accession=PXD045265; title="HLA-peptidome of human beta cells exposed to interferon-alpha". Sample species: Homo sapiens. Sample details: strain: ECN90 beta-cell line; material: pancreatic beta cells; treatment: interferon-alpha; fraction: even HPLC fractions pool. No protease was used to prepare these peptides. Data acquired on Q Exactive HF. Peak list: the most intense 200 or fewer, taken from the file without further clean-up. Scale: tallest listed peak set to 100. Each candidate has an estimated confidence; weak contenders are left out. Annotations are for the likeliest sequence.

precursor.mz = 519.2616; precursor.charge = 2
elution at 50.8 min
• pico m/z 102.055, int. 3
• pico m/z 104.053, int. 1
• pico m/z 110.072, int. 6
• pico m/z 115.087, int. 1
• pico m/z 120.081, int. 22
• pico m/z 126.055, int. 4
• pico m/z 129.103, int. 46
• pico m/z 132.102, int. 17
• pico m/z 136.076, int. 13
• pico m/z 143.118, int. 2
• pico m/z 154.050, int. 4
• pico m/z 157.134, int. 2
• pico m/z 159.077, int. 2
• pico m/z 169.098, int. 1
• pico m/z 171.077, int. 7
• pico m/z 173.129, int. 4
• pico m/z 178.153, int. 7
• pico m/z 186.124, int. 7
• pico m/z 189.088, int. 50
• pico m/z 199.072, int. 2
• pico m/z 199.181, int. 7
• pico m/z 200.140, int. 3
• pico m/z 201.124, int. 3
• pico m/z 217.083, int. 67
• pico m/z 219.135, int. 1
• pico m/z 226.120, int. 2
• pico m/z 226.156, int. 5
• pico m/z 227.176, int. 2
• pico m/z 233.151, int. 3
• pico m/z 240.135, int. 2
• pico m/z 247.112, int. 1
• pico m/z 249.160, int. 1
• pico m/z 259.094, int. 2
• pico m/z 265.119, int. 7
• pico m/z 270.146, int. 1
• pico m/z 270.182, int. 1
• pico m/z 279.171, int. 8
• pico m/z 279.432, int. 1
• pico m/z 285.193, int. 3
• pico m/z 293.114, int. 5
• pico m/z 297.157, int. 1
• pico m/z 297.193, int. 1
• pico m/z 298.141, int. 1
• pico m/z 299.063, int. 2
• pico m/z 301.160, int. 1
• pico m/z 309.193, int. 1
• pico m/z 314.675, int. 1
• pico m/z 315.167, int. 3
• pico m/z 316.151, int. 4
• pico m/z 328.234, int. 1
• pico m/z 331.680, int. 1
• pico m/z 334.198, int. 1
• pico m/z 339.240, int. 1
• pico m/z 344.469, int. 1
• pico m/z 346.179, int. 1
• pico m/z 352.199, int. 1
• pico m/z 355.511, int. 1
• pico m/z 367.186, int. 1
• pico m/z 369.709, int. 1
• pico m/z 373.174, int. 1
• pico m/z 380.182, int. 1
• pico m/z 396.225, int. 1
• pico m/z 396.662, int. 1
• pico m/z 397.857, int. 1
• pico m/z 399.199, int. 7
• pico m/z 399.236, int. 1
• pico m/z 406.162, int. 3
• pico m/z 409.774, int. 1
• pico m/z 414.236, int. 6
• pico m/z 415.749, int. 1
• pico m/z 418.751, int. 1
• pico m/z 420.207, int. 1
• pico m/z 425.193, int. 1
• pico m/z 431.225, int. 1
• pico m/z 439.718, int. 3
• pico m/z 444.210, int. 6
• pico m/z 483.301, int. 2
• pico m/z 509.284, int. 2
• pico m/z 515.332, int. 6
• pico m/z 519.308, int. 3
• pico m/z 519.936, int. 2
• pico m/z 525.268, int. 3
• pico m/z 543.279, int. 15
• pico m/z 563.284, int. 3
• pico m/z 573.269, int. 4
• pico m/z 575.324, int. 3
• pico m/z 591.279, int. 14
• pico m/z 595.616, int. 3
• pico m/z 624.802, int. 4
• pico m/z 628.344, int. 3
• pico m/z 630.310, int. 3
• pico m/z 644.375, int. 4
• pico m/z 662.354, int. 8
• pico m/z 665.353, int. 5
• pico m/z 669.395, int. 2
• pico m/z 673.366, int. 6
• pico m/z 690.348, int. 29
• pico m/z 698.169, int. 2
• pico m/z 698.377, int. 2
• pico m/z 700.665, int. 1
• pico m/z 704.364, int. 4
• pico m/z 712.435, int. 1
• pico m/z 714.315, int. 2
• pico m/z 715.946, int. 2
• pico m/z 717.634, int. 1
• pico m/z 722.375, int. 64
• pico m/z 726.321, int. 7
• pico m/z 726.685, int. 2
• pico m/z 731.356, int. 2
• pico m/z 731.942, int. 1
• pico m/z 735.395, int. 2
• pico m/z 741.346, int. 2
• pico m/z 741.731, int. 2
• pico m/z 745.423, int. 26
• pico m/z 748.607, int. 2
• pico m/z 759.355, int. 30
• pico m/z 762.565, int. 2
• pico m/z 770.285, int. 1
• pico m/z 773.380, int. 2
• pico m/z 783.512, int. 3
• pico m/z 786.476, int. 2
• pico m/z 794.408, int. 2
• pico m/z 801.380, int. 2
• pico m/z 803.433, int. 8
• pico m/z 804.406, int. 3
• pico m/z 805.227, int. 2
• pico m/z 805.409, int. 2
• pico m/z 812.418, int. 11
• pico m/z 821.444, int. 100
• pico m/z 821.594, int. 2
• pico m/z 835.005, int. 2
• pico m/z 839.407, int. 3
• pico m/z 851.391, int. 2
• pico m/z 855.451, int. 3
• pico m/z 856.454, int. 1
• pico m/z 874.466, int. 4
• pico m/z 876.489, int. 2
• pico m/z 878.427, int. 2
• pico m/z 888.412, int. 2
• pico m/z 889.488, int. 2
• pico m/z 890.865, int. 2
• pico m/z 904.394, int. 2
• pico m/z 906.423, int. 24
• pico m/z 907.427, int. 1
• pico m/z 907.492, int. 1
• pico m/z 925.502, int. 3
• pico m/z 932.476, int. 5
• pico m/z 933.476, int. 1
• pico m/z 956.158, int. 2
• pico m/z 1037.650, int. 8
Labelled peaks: 132.10 = y1; 279.17 = y2; 665.35 = y5; 722.38 = y6; 821.44 = y7; 217.08 = b2; 316.15 = b3; 373.17 = b4; 630.31 = b6; 759.36 = b7; 380.18 = b7++; 906.42 = b8; 704.36 = y6-H2O; 803.43 = y7-H2O; 932.48 = y8-H2O; 199.07 = b2-H2O; 298.14 = b3-H2O; 741.35 = b7-H2O; 888.41 = b8-H2O; 189.09 = a2; 731.36 = a7; 878.43 = a8; 186.12 = int. GK; 259.09 = int. EE; 285.19 = int. VGK; 297.16 = int. GKE-H2O; 315.17 = int. GKE; 406.16 = int. EEF; 414.24 = int. EVGK; 444.21 = int. GKEE; 102.06 = immonium E; 120.08 = immonium F; 907.43 = b8 isotope; 933.48 = y8-H2O isotope
Best hit: SEVGKEEFL [99%]
Mods: none
Formula: C46H72N10O17
Theoretical neutral mass: 1036.5077 Da
Error: +0.9 ppm
Matched intensity: 53%
Cleavages seen: 6 of 8
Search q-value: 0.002
Probable second peptide in the scan: YETEGIRGL, charge 2, m/z 519.27; its peaks: 293.11 = b2; 515.33 = y5; 644.38 = y6; 745.42 = y7; 874.47 = y8